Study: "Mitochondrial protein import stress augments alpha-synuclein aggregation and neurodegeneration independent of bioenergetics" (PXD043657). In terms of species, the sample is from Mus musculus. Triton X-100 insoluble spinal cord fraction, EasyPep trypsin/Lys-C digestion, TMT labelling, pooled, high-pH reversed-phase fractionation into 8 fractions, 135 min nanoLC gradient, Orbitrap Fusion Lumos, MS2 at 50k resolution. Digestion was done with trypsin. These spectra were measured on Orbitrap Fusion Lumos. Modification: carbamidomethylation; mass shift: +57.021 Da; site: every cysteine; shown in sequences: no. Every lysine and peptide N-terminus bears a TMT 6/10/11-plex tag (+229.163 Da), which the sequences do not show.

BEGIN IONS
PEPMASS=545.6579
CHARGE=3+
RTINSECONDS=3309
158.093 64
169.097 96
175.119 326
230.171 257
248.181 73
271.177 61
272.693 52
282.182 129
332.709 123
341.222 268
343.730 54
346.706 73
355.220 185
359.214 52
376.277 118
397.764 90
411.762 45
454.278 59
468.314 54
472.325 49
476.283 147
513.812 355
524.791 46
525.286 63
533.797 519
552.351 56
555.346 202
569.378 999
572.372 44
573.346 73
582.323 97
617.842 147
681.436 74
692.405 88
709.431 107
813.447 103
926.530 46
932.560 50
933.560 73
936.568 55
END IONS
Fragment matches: 158.09 is y1-NH3, 169.10 is int(PA), 175.12 is y1, 230.17 is intact tag, 271.18 is y2-NH3, 282.18 is int(PAL), 346.71 is b4-NH3++, 355.22 is b4++, 411.76 is b5++, 468.31 is b2-NH3, 472.33 is y4, 476.28 is b6++, 524.79 is b7-H2O++, 525.29 is b7-NH3++, 533.80 is b7++, 552.35 is y5-NH3, 555.35 is b3-NH3, 569.38 is y5, 572.37 is b3, 582.32 is b8++, 617.84 is b9++, 681.44 is a4, 692.41 is b4-NH3, 709.43 is b4, 813.45 is y7, 926.53 is y8
Top candidate: RVSHIEDPALIR
P(correct): 99%
Competing matches: none close
PTMs: only the fixed ones
Formula: C69[13C]4H124N21[15N]O20
Calculated monoisotopic mass: 1633.9467 Da
Intensity explained: 73%
Bond coverage: 8 of 11
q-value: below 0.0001
Organism: Mus musculus
Observed mass: 1633.952 Da
Residues whose order the peaks leave open: R1-S3